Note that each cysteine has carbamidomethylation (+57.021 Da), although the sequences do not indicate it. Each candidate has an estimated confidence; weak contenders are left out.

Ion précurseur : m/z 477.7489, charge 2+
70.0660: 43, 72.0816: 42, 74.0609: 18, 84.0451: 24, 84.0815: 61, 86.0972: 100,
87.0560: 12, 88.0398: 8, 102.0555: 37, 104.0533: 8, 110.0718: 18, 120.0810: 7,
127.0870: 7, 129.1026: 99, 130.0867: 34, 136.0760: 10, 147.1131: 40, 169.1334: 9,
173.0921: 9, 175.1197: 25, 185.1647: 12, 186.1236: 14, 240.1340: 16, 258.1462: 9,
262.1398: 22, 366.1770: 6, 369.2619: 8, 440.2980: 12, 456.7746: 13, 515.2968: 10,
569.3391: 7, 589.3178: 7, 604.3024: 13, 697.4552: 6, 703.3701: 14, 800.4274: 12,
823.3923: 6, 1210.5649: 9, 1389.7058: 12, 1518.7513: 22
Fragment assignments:
mz,ion
72.08,immonium V
84.08,immonium K-17
86.10,immonium L/I
88.04,immonium D
110.07,immonium H
129.10,y_1-18
130.09,y_1-17
147.11,y_1
240.13,b_4^2+
262.14,y_2
366.18,b_3
589.32,y_5
823.39,y_7-18
Rank 1: LN[Deamidated]HLVDDK (98%)
Mods: deamidation on N2; Formula: C41H67N11O15; Theoretical neutral mass: 953.4818 Da; Precursor error: +1.5 ppm; Matched intensity: 55%; Neutral mass: 953.483 Da

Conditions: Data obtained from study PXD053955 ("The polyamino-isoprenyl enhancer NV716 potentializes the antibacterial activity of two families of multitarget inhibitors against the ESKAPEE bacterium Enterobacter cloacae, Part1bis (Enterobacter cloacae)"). This sample is of Enterobacter cloacae origin. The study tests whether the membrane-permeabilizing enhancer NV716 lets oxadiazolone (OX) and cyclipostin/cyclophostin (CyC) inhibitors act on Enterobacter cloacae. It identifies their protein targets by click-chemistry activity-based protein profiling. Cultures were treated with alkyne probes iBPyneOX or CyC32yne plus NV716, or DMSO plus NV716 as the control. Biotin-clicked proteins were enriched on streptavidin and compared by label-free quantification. Sample details: strain: ATCC 23355; material: cell lysate; extract: streptavidin enrichment of click-labelled proteins. Cleavage enzyme: trypsin. These spectra were measured on Q Exactive Plus. Charge deconvolution was applied to those fragments whose charge was readable.